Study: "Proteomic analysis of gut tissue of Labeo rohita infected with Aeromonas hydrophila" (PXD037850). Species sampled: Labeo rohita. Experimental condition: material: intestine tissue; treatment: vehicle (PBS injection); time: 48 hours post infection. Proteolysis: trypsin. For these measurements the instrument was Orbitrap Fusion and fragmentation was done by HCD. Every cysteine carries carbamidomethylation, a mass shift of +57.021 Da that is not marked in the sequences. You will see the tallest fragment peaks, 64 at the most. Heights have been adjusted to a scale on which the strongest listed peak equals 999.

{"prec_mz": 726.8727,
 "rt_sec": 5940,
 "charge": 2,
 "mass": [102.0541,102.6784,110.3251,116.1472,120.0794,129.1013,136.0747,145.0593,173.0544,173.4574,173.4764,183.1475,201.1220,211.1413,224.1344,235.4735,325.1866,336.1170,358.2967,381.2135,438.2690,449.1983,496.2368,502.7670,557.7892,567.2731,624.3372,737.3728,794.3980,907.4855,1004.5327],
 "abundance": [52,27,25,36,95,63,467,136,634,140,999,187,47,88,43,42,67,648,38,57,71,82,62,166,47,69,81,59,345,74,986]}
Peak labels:
381.21 y_3
496.24 y_4
567.27 y_5
737.37 y_7
794.40 y_8
907.49 y_9
1004.53 y_10
502.77 y_10(2+)
173.05 b_1
336.12 b_2
449.20 b_3
129.10 y_1-18
145.06 a_1
183.15 int(LP-28)
211.14 int(LP)
325.19 int(PIGG)
438.27 int(PIGGL)
102.05 immonium E
120.08 immonium F
136.07 immonium Y
Potential peptides: {"(+43.01)-EYLPIGGLADFSK": "90%"}
Modifications: carbamylation on the N-terminus | Matched intensity: 74% | Backbone bonds with an ion: 9 of 12 | Measured neutral mass: 1451.731 Da | Residues whose order the peaks leave open: G7-L8, F11-K13